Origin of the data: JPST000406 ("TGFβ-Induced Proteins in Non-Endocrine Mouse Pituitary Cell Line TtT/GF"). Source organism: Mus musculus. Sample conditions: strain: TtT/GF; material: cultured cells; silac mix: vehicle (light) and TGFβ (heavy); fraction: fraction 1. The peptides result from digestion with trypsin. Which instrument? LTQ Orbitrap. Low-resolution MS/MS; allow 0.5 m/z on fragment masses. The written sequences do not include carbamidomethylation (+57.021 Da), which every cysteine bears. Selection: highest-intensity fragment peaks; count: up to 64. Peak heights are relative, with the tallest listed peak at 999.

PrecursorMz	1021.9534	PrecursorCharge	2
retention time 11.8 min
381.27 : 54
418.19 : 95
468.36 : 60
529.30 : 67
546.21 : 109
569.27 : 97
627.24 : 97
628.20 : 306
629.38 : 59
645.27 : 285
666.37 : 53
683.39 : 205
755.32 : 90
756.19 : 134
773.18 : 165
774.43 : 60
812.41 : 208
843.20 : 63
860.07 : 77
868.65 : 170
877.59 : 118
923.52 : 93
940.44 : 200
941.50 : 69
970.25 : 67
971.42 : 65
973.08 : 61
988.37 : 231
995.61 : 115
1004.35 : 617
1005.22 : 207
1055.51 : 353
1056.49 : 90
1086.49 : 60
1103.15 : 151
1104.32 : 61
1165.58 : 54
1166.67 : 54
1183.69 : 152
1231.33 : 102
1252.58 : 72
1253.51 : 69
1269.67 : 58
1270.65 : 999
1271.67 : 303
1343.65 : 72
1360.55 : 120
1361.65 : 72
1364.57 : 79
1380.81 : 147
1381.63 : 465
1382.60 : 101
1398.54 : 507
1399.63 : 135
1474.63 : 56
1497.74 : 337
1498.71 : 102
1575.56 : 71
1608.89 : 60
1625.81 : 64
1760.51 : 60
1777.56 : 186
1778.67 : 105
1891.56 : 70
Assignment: CEQQVQSQDQENTSDLK(+6) (prob. 99%)
Calculated mass: 2041.8954 Da; Error: -1.5 ppm; Cleavages seen: 14 of 16; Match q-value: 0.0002; From protein: Leucine-rich repeat flightless-interacting protein 1 (Lrrfip1, Q3UZ39); Position in protein: 311-327; Species: Mus musculus; Measured neutral mass: 2041.892 Da
Ions assigned:
mz,ion
381.27,y3
418.19,b3
468.36,y4
529.30,b4-NH3
546.21,b4
569.27,y5
627.24,b5-H2O
628.20,b5-NH3
629.38,b5-NH3 M+1
645.27,b5
666.37,y6-NH3
683.39,y6
755.32,b6-H2O
756.19,b6-NH3
773.18,b6
812.41,y7
843.20,b7-NH3
868.65,y15-H2O^2
877.59,y15^2
923.52,y8-NH3
940.44,y8
941.50,y8 M+1
988.37,b8
1055.51,y9
1056.49,y9 M+1
1086.49,b9-NH3
1165.58,y10-H2O
1183.69,y10
1252.58,y11-H2O
1270.65,y11
1271.67,y11 M+1
1343.65,b11-NH3
1360.55,b11
1361.65,b11 M+1
1381.63,y12-NH3
1382.60,y12-NH3 M+1
1398.54,y12
1399.63,y12 M+1
1474.63,b12
1497.74,y13
1498.71,y13 M+1
1575.56,b13
1608.89,y14-NH3
1625.81,y14
1777.56,b15
1778.67,b15 M+1